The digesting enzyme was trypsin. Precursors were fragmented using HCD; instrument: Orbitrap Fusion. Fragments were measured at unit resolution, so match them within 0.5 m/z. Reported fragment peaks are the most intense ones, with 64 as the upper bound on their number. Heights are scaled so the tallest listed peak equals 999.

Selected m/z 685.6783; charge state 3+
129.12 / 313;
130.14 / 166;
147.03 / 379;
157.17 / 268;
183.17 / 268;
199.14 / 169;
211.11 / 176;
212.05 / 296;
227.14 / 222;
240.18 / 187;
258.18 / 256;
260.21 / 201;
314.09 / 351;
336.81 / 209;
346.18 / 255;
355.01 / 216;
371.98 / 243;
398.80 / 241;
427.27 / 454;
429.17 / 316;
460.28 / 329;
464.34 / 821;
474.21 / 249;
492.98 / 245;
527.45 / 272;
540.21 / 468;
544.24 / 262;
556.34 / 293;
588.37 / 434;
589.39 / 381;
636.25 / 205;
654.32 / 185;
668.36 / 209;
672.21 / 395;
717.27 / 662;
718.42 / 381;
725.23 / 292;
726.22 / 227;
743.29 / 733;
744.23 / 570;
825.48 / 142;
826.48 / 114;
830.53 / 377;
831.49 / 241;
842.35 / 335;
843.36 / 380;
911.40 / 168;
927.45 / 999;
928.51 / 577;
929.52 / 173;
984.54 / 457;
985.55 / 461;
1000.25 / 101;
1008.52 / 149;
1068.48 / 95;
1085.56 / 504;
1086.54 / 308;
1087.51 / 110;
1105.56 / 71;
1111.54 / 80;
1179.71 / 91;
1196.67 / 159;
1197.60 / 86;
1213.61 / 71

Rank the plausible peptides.
SPMVEQAVQTGPLENQAQK (0.99)

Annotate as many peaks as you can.
y1	147.03
y3	346.18
y4	474.21
y5	588.37
y6	717.27
y7	830.53
y8	927.45
y8++	464.34
y9++	492.98
y10	1085.56
y11	1213.61
b5	544.24
b6	672.21
b7	743.29
b8	842.35
y1-H2O	129.12
y2-NH3	258.18
y10-NH3	1068.48
b6-H2O	654.32
b10-H2O++	527.45
b7-H2O or b14-H2O++	725.23
y18++ or y9	984.54
y6 isotope	718.42
y7 isotope	831.49
y8 isotope	928.51
y10 isotope	1086.54

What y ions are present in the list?
y1, y3, y4, y5, y6, y7, y8, y9, y10 and y11.

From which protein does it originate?
Protein LSM14 homolog B-A (lsm14b-a, Q68FI1), residues 191 to 209 (not unique: other genes encoding it, 4).

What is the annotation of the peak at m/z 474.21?
m/z 474.21: y4, the last 4 residues (QAQK), charge 1+.